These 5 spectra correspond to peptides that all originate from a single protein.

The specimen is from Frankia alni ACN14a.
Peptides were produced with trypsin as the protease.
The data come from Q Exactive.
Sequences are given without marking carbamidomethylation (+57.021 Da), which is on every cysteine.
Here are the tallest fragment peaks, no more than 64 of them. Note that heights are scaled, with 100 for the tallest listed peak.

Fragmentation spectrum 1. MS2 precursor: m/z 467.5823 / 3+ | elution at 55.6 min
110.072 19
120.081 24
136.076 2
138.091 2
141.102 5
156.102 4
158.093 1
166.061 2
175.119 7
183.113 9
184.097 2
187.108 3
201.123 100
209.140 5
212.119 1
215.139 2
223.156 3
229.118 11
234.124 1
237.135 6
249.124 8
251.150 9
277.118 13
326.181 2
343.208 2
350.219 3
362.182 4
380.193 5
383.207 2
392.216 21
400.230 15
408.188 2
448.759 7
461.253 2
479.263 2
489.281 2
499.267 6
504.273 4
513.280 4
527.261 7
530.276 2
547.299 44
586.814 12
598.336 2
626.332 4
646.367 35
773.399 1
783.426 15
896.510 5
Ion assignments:
110.072 → Imm-H
120.081 → Imm-F
158.093 → y_1-NH3
175.119 → y_1
201.123 → a_2
209.140 → internal HV-CO
223.156 → internal LH-CO
229.118 → b_2
237.135 → internal HV
249.124 → internal FE-CO
251.150 → internal LH
277.118 → internal FE
326.181 → y_3-NH3
343.208 → y_3
350.219 → internal LHV
362.182 → internal ELH-H2O
380.193 → internal ELH
383.207 → y_4-NH3
392.216 → y_7^2
400.230 → y_4
448.759 → y_8^2
479.263 → internal ELHV
504.273 → y_9-H2O^2
513.280 → y_9^2
527.261 → internal FELH
530.276 → y_5-NH3
547.299 → y_5
586.814 → y_10^2
646.367 → y_6
783.426 → y_7
896.510 → y_8
Peptide: DLFELHVFGPAR
Match probability: 0.99

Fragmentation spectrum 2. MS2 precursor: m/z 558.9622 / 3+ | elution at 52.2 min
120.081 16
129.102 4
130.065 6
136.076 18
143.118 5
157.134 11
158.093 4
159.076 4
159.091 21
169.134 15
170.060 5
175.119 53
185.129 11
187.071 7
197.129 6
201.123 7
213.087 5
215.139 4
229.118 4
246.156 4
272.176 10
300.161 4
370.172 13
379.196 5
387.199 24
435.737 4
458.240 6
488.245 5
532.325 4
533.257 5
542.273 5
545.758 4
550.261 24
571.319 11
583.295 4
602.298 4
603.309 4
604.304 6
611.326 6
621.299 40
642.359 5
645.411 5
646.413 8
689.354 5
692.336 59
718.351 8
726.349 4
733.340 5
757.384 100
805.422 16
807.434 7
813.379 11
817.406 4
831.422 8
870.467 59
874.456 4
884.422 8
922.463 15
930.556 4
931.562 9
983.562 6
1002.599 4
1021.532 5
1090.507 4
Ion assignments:
136.076 → Imm-Y
157.134 → internal AL-CO
158.093 → y_1-NH3
159.076 → internal AD-CO
175.119 → y_1
185.129 → internal AL
187.071 → internal AD
201.123 → internal DL-CO
213.087 → internal PD
229.118 → internal DL
370.172 → b_3-NH3
379.196 → b_7^2
387.199 → b_3
435.737 → b_8^2
458.240 → b_4
550.261 → y_4
571.319 → b_5
621.299 → y_5
642.359 → b_6
692.336 → y_6
757.384 → b_7
805.422 → y_7
870.467 → b_8
Peptide: RTEALADLLAAYPDR
Match probability: 0.90

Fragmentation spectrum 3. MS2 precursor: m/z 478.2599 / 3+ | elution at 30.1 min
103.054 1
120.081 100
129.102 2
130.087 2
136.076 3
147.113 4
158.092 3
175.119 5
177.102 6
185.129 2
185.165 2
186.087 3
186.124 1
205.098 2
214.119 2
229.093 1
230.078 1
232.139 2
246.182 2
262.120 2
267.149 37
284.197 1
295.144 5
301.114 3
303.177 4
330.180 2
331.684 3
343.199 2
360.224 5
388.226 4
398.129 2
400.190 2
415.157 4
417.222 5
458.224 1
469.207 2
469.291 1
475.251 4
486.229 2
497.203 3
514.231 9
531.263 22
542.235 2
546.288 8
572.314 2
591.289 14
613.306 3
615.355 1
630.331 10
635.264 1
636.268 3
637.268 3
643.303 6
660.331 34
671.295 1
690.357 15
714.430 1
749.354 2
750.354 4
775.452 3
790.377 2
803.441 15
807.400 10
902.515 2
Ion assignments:
136.076 → Imm-Y
158.092 → y_1-NH3
175.119 → y_1
232.139 → y_2
303.177 → y_3
400.190 → y_4-NH3
417.222 → y_4
531.263 → y_5
591.289 → b_5
613.306 → y_6-NH3
630.331 → y_6
690.357 → b_6
803.441 → b_7
902.515 → b_8
Peptide: YGRVDVLVNNAGR
Match probability: 0.99

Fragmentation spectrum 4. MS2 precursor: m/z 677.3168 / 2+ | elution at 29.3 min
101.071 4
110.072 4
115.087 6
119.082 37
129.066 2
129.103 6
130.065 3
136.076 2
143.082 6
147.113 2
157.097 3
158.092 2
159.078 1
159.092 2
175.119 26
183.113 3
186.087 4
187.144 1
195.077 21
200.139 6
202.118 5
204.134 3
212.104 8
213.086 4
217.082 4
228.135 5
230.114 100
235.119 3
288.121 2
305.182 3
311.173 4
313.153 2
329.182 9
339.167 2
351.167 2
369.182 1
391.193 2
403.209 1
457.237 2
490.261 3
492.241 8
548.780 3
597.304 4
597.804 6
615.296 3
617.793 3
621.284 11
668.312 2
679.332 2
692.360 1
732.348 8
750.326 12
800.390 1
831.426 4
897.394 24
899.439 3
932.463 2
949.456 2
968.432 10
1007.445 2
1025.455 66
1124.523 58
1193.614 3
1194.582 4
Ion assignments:
101.071 → Imm-Q
129.066 → internal GA
129.103 → internal VG-CO
157.097 → internal VG
158.092 → y_1-NH3
175.119 → y_1
200.139 → internal QV-CO
202.118 → a_2
212.104 → b_2-H2O
213.086 → b_2-NH3
217.082 → internal TD
228.135 → internal QV
230.114 → b_2
311.173 → b_3-H2O
329.182 → b_3
391.193 → y_3
457.237 → b_5
492.241 → y_4
617.793 → y_11-H2O^2
621.284 → y_5
668.312 → parent-H2O^2
750.326 → y_6
897.394 → y_7
968.432 → y_8
1007.445 → y_9-H2O
1025.455 → y_9
1124.523 → y_10
Peptide: TQVGAFEETTDR
Match probability: 0.99

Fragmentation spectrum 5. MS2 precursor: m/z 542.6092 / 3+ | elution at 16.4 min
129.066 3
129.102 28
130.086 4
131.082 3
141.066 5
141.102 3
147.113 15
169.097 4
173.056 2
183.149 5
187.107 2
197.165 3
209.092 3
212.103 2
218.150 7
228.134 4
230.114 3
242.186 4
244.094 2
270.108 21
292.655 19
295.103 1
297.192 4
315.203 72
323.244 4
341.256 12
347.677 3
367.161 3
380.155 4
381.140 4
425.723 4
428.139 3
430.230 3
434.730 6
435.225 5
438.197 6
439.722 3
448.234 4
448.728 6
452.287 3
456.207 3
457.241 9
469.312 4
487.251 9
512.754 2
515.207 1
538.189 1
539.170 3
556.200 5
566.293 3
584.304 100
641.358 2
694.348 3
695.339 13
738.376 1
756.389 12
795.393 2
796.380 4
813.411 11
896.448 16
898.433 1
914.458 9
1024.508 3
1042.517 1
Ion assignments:
129.102 → y_1-H2O
130.086 → y_1-NH3
141.102 → internal PA-CO
147.113 → y_1
169.097 → internal PA
173.056 → internal DG
212.103 → internal TQ-H2O
218.150 → y_2
228.134 → internal VQ
230.114 → internal TQ
242.186 → b_2
244.094 → internal QD
270.108 → internal PGD
292.655 → y_6^2
297.192 → y_3-H2O
315.203 → y_3
323.244 → b_3-H2O
341.256 → b_3
347.677 → y_7-H2O^2
367.161 → internal PGDP
430.230 → y_4
438.197 → internal PGDPA
448.728 → b_9-H2O^2
452.287 → b_4-NH3
469.312 → b_4
487.251 → y_5
512.754 → b_10-H2O^2
566.293 → y_6-H2O
584.304 → y_6
641.358 → b_6
694.348 → y_7-H2O
695.339 → y_7-NH3
738.376 → b_7-H2O
756.389 → b_7
795.393 → b_8-H2O
796.380 → b_8-NH3
813.411 → b_8
896.448 → b_9-H2O
914.458 → b_9
1024.508 → b_10-H2O
1042.517 → b_10
Peptide: KLVQDGDGTQPGDPAK
Match probability: 0.99

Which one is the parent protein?
3-ketoacyl-acyl carrier protein oxidoreductase (Partial match) (FRAAL3642, Q0RJM7).

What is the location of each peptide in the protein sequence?
RTEALADLLAAYPDR (161-175), YGRVDVLVNNAGR (200-212), TQVGAFEETTDR (213-224), DLFELHVFGPAR (228-239), KLVQDGDGTQPGDPAK (335-350).

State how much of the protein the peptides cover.
68 of 404 residues covered (17%).